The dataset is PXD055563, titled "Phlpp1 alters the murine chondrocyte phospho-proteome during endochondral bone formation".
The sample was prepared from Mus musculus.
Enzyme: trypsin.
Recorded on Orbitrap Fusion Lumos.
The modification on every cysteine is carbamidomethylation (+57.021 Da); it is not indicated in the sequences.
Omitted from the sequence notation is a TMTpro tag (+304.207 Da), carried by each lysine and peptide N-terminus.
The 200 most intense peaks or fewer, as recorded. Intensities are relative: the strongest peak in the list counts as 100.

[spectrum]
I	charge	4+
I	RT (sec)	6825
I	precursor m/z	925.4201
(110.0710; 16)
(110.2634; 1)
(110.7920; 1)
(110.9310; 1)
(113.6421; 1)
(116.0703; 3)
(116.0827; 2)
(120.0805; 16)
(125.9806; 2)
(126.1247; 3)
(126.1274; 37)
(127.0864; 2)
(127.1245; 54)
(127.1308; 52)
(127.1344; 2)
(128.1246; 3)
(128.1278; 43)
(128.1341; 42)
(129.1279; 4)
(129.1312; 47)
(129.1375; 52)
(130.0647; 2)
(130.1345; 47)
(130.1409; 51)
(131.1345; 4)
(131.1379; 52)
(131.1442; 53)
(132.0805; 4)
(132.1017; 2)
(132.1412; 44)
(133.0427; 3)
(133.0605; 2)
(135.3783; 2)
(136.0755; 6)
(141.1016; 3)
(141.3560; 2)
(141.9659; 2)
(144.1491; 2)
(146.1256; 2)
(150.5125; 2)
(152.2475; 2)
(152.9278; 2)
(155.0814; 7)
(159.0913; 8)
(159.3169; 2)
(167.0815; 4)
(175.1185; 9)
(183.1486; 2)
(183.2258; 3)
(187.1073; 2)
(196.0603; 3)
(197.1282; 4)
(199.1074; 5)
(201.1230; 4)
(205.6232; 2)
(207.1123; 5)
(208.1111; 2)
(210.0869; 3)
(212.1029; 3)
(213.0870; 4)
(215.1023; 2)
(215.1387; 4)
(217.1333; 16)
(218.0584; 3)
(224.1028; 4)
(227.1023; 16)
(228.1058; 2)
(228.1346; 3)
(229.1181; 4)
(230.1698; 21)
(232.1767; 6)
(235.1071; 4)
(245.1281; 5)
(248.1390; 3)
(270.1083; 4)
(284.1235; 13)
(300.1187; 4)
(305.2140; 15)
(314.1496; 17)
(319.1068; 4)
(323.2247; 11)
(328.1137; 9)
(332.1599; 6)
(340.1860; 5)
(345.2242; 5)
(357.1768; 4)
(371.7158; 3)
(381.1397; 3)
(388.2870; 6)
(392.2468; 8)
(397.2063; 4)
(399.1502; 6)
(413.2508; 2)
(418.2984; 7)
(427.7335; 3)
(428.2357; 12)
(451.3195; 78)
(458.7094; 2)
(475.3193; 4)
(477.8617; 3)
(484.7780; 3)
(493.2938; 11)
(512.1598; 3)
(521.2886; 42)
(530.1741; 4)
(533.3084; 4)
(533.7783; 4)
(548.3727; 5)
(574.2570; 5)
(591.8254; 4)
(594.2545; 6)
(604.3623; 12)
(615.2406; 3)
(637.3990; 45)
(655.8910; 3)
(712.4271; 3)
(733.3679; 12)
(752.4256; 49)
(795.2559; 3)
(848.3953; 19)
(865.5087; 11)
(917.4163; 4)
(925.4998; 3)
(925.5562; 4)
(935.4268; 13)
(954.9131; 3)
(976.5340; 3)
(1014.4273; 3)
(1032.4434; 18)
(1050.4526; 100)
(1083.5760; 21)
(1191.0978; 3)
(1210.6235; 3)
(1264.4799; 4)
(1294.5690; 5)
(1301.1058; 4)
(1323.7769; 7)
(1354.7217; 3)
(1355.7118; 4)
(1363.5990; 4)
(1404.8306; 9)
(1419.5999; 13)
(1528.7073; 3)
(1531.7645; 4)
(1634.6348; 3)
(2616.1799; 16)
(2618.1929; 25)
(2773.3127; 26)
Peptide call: SEPDDSDPFSFDGPEIMGCTGCQIDWK
Certainty: confident, 99%
Modified residues: only the fixed ones
Molecular formula: C147[13C]14H238N34[15N]4O55S3
Backbone bonds with an ion: 13 of 26
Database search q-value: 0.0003
Source protein: Nucleosome assembly protein 1-like 1 (Nap1l1, P28656)
Protein positions: 237-263
Organism: Mus musculus
Fragment assignments:
- 120.0805: F immonium
- 126.1247: tag reporter
- 126.1274: tag reporter
- 127.0864: internal GP-CO
- 127.1245: tag reporter
- 127.1308: tag reporter
- 127.1344: tag reporter
- 128.1246: tag reporter
- 128.1278: tag reporter
- 128.1341: tag reporter
- 129.1279: tag reporter
- 129.1312: tag reporter
- 129.1375: tag reporter
- 130.1345: tag reporter
- 130.1409: tag reporter
- 131.1345: tag reporter
- 131.1379: tag reporter
- 131.1442: tag reporter
- 132.1412: tag reporter
- 133.0427: C(cam) immonium
- 155.0814: internal GP
- 159.0913: W immonium
- 199.1074: internal EP-CO
- 201.1230: internal ID-CO
- 207.1123: internal FS-CO
- 213.0870: internal PD
- 217.1333: internal PF-CO
- 218.0584: internal GC
- 227.1023: internal EP
- 228.1058: internal EP M+1
- 229.1181: internal ID
- 235.1071: internal FS
- 245.1281: internal PF
- 270.1083: internal DGP
- 284.1235: internal GPE
- 300.1187: internal SDP
- 305.2140: intact tag
- 314.1496: internal PFS-H2O
- 319.1068: internal GCT
- 328.1137: internal PDD
- 332.1599: internal PFS
- 340.1860: internal PEI
- 357.1768: internal QID
- 392.2468: b(1)
- 397.2063: internal GPEI
- 399.1502: internal DGPE
- 451.3195: y(1)
- 493.2938: a(2)
- 521.2886: b(2)
- 530.1741: internal PDDSD
- 594.2545: internal PFSFD
- 637.3990: y(2)
- 733.3679: b(4)
- 752.4256: y(3)
- 848.3953: b(5)
- 865.5087: y(4)
- 917.4163: b(6)-H2O
- 935.4268: b(6)
- 976.5340: y(5)-NH3
- 1032.4434: b(7)-H2O
- 1050.4526: b(7)
- 1210.6235: y(7)
- 1294.5690: b(9)
- 1363.5990: b(10)-H2O
- 1528.7073: y(10)